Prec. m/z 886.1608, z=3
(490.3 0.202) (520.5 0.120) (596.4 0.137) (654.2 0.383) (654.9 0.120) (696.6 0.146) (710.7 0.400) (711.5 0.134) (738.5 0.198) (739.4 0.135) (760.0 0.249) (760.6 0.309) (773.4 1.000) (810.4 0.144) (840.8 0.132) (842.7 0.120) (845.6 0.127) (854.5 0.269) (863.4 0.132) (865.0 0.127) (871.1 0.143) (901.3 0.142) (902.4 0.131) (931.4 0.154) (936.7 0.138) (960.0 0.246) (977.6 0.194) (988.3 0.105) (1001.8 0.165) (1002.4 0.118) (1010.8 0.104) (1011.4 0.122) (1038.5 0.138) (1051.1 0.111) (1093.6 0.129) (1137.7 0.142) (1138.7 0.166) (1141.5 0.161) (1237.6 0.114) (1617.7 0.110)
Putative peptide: [+229.1629]-NLVEQHIQDIVVHYTFNK[+229.1629] with an M+1 precursor - 75%
Observed mass: 2655.461 Da (M+1 peak)
Fragment assignments: 490.3 y2; 596.4 b8²⁺; 654.2 b9²⁺; 710.7 b10²⁺; 738.5 y4; 760.0 b11²⁺; 901.3 y5; 960.0 b14²⁺; 1038.5 y6; 1137.7 y7; 1617.7 b12

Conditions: Organism of origin: Homo sapiens. Proteolytic enzyme: trypsin. Instrument: Orbitrap Fusion, CID. Fragment tolerance: 0.5 m/z.